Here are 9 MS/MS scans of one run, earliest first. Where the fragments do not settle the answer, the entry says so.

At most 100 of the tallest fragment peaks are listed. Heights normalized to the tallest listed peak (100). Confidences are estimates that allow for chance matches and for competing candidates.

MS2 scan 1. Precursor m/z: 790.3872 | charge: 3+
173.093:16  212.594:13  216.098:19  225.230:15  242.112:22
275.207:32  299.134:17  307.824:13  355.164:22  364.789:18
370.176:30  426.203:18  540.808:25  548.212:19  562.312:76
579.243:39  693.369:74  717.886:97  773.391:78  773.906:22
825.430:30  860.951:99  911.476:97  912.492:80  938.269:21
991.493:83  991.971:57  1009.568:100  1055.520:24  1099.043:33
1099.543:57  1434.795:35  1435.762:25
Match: ATSGAC[Carbamidomethyl]TASQPQEAPPKPAEDKK - strong
Cleavages seen: 10 of 22
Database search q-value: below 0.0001
Order taken from the database: A1-T2, G4-A5, S9-Q10, P11-E13, P15-D21
Peak labels: y9 (1009.568) | y16 2+ (860.951) | y17 2+ (911.476) | y13 2+ (717.886) | y18 2+ (991.493) | y21 2+ M+1 (1099.543) | y21 2+ (1099.043) | y2 (275.207) | y15 2+ (825.430) | b5-H2O (370.176) | y10 2+ (540.808) | y20 2+ (1055.520) | internal-PQE (355.164) | b3-H2O (242.112) | b6 (548.212) | internal-SQ (216.098) | internal-PQEA (426.203) | b4-H2O (299.134) | b2 (173.093)

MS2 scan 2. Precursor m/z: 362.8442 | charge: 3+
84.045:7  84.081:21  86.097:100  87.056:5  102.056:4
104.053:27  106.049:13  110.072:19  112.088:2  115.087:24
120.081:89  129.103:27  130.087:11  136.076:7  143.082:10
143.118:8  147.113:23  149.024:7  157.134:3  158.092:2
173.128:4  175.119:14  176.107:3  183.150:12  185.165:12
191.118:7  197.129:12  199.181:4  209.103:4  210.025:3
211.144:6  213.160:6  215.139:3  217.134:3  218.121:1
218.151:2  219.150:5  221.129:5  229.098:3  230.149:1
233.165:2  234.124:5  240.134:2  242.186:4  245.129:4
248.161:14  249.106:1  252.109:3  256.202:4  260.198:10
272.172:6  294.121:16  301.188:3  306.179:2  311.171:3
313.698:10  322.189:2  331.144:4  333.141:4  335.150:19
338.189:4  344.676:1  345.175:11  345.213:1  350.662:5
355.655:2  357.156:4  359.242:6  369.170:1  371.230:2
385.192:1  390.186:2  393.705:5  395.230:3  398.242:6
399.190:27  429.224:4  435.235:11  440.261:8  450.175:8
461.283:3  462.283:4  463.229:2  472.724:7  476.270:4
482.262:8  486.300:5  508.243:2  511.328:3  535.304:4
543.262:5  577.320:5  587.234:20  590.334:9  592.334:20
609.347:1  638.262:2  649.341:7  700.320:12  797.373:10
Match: AAFPLHDC[Carbamidomethyl]R - very strong
Cleavages seen: 8 of 8
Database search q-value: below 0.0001
Order taken from the database: none
Peak labels: immonium L/I (86.097) | immonium F (120.081) | y6 2+ (399.190) | a2 (115.087) | y4 (587.234) | y2 (335.150) | immonium H (110.072) | y4 2+ (294.121) | y1 (175.119) | internal-PL-CO (183.150) | y5 (700.320) | b2 (143.082) | y6 (797.373) | y3 (450.175) | y7 2+ (472.724) | internal-PL (211.144) | y5 2+ (350.662) | internal-FP (245.129) | internal-FP-CO (217.134) | immonium R-NH3 (112.088) | y6-H2O 2+ (390.186) | y1-NH3 (158.092) | internal-PLHD (463.229) | y8 2+ (508.243)

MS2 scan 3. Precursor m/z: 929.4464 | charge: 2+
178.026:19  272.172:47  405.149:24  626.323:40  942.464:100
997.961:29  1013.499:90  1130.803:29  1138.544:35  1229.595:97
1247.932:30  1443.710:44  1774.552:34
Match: ADEVTLSEAGSTAGPAEPR - strong
Cleavages seen: 6 of 18
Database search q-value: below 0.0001
Order taken from the database: A1-V4, T5-L6, S7-E8, G10-A13, G14-E17, P18-R19
Peak labels: y10 (942.464) | y13 (1229.595) | y11 (1013.499) | y2 (272.172) | y15 (1443.710) | y6 (626.323)

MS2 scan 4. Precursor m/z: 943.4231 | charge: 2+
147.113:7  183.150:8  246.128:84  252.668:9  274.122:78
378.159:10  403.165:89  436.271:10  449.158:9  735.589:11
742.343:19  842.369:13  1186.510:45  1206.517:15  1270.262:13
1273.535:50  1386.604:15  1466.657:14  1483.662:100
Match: C[Carbamidomethyl]LEPLSSEQGNMEYTK - strong
Cleavages seen: 7 of 15
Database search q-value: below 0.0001
Order taken from the database: C1-L2, S7-Q9, G10-T15
Peak labels: y13 (1483.662) | b3 (403.165) | a2 (246.128) | b2 (274.122) | y11 (1273.535) | y10 (1186.510) | y13 2+ (742.343) | y12 (1386.604) | y13-NH3 (1466.657) | y7 (842.369) | y1 (147.113)

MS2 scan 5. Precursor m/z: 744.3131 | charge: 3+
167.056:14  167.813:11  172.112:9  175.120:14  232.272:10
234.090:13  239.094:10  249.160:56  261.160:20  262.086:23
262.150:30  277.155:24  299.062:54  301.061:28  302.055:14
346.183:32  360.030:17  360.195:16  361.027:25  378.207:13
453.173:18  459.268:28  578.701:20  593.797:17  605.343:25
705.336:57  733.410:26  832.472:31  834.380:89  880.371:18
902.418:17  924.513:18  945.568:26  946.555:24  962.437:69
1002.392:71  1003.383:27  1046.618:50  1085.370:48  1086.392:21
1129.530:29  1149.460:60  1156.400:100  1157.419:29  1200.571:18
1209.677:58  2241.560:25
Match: DDENHEESEALQEDMLGNR - strong
Cleavages seen: 8 of 18
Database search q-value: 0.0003
Order taken from the database: D1-E9, D14-M15, G17-N18
Peak labels: b10 (1156.400) | y7 (834.380) | y8 (962.437) | y6 (705.336) | b9 (1085.370) | y3 (346.183) | y10-NH3 (1129.530) | y4 (459.268) | b10 2+ (578.701) | y1 (175.120)

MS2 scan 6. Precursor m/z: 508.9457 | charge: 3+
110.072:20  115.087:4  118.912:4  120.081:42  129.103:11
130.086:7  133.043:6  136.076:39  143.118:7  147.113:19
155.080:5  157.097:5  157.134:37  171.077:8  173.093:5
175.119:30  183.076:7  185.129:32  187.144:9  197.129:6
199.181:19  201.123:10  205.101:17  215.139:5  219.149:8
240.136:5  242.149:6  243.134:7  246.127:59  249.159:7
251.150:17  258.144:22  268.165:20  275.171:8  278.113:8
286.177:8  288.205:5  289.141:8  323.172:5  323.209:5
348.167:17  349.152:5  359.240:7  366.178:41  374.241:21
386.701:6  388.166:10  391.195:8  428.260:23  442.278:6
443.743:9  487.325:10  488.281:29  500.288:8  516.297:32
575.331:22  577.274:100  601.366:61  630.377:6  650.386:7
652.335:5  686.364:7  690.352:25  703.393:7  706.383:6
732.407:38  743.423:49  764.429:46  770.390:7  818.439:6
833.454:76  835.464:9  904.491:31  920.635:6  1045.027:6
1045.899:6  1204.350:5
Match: HLDPNLANYLVQK - very strong
Cleavages seen: 10 of 12
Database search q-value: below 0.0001
Order taken from the database: H1-L2, P4-N5
Peak labels: b5 (577.274) | y6 (764.429) | b3 (366.178) | immonium Y (136.076) | b6 (690.352) | y2-NH3 (258.144) | y3 (374.241) | immonium H (110.072) | y1 (147.113) | b3-H2O (348.167) | b2 (251.150) | y1-H2O (129.103) | y4 (487.325) | y7 (835.464) | y2 (275.171) | b5 2+ (289.141) | internal-NYL (391.195) | y5 (650.386) | y1-NH3 (130.086) | y7-NH3 (818.439) | internal-ANY (349.152)

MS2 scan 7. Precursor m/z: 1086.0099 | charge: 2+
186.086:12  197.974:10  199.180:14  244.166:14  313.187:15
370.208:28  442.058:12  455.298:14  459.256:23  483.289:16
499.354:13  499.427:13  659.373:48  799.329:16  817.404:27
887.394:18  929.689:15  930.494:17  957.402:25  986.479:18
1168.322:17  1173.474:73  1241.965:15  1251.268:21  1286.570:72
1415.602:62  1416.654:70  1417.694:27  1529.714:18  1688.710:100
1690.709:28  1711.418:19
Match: LAQGIC[Carbamidomethyl]LELSEASSC[Carbamidomethyl]EEFK - strong
Cleavages seen: 8 of 18
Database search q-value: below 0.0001
Order taken from the database: L1-Q3, C6-L7, S10-E11, A12-S13, S14-K19
Peak labels: y14 (1688.710) | y10 (1173.474) | y11 (1286.570) | y12 (1415.602) | b4 (370.208) | y8 (957.402) | b5 (483.289) | y6 (799.329) | b3 (313.187) | a5 (455.298) | internal-QG (186.086)

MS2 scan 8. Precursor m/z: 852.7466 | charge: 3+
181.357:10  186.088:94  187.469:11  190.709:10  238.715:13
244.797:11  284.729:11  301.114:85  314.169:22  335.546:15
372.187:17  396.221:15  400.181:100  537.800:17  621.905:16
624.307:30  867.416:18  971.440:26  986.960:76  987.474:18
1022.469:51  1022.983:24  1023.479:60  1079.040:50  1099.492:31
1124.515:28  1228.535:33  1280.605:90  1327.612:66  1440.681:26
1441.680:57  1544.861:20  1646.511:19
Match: NADVIAGFDGGVIVEQGNHDELMR - strong
Cleavages seen: 10 of 23
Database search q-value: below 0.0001
Order taken from the database: N1-A2, G7-V12, G17-R24
Peak labels: b4 (400.181) | b2 (186.088) | b3 (301.114) | y18 2+ (986.960) | y11 (1327.612) | y19 2+ (1022.469) | y20 2+ (1079.040) | y10 (1228.535) | y9 (1099.492) | b7-NH3 (624.307) | y8 (971.440) | y12 (1440.681) | a4 (372.187)

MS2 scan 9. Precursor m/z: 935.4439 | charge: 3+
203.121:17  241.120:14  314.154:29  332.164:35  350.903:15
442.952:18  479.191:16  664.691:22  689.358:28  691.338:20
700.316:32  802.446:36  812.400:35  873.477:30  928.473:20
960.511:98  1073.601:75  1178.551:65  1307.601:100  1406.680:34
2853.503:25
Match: QLAEEEPMDTDQGSTVLSAIQSEVAR - weak
Peak labels: y9 (960.511) | y10 (1073.601) | y7 (802.446) | b6 (700.316) | y8 (873.477) | y6 (689.358)

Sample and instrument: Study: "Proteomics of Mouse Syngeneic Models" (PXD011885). Biological source: Mus musculus. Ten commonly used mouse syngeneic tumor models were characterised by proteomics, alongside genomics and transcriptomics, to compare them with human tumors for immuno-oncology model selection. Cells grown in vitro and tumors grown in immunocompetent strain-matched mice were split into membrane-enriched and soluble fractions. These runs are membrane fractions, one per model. Sample details: strain: MC38; tumor type: colorectal cancer; extract: membrane-enriched fraction. Peptides were generated by digestion with trypsin. The mass spectrometer used was Q Exactive, with HCD as the fragmentation method.